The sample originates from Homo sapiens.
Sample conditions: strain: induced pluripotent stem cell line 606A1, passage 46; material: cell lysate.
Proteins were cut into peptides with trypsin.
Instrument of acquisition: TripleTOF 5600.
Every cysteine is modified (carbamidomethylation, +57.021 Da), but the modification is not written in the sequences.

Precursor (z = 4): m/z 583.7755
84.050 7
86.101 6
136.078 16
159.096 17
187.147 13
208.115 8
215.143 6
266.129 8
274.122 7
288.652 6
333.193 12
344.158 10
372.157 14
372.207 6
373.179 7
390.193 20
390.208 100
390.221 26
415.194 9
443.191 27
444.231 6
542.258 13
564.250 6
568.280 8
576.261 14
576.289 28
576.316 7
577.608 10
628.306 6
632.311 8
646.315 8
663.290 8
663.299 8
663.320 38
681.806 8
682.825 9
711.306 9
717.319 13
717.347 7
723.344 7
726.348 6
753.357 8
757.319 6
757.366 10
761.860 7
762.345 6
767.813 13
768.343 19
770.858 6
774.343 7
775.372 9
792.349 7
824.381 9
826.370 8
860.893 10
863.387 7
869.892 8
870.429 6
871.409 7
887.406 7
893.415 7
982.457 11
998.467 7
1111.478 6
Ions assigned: y3 (333.193); y4 (390.208); y5 (576.289); y5^2 (288.652); y6 (663.320); y7 (792.349); y8 (863.387); y17^2 (887.406); b6 (646.315); b7 (775.372); b15^2 (770.858); y4-NH3 (373.179); y7-H2O (774.343); b3-NH3 (372.157); b4-NH3 (443.191); b5-NH3 (542.258); b6-H2O (628.306); b7-H2O (757.366); b8-H2O (870.429); b8-NH3 (871.409); b11-H2O^2 (568.280); b12-H2O^2 (632.311); b13-H2O^2 (682.825); b14-H2O^2 (726.348); b15-H2O^2 (761.860); b15-NH3^2 (762.345); b17-H2O^2 (869.892); immonium Y (136.078)
Likeliest peptide: QPYAVSELAGHQTSAESWGTGR, probability 0.90
Chemical formula: C100H150N30O35
Precursor mass error: -6.5 ppm
Share of listed intensity explained: 53%
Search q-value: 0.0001
From protein: Large ribosomal subunit protein uL4 (RPL4, P36578)
Residues: 50-71
Observed mass: 2331.073 Da